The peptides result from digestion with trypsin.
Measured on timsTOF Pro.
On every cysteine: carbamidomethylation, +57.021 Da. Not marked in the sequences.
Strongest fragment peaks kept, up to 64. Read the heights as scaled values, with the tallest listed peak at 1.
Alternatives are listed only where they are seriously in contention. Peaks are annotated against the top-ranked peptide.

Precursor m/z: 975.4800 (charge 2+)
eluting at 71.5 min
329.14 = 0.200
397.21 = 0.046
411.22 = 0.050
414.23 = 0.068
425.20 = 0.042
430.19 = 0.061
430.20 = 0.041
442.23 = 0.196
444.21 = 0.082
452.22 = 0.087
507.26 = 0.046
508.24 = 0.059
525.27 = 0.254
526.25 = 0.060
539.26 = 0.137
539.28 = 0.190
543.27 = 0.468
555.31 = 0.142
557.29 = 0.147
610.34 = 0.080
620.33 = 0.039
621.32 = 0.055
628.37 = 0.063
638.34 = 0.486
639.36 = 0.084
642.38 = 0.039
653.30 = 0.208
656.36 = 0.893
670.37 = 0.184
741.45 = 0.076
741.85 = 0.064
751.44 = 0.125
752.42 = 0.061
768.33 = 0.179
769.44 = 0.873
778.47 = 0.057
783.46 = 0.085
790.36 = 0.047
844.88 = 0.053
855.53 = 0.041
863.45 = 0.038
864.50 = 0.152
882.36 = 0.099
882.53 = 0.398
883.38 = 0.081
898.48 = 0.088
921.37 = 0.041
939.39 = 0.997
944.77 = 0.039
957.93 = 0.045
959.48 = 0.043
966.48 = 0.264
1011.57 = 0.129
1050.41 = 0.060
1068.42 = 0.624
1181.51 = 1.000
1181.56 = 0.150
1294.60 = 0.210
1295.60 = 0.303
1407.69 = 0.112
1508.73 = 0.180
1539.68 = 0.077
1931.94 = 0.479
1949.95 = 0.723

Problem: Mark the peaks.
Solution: 1181.51 (y_10) | 939.39 (y_8) | 656.36 (b_6) | 769.44 (b_7) | 1949.95 (precursor) | 1068.42 (y_9) | 638.34 (b_6-H2O) | 543.27 (b_5) | 882.53 (b_8) | 1295.60 (y_11 13C) | 966.48 (precursor-H2O²⁺) | 525.27 (b_5-H2O) | 1294.60 (y_11) | 653.30 (y_5) | 329.14 (b_3) | 442.23 (b_4) | 1508.73 (y_13) | 768.33 (y_6) | 864.50 (b_8-H2O) | 539.26 (y_4) | 1011.57 (b_9) | 751.44 (b_7-H2O) | 1407.69 (y_12) | 882.36 (y_7) | 452.22 (y_3) | 444.21 (internal NDIT) | 741.45 (a_7) | 414.23 (a_4) | 752.42 (b_7-NH3) | 526.25 (b_5-NH3) | 1050.41 (y_9-H2O) | 425.20 (b_4-NH3) | 921.37 (y_8-H2O)

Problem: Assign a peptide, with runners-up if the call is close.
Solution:
1) VNDITLILEGNDNSYNR (99%)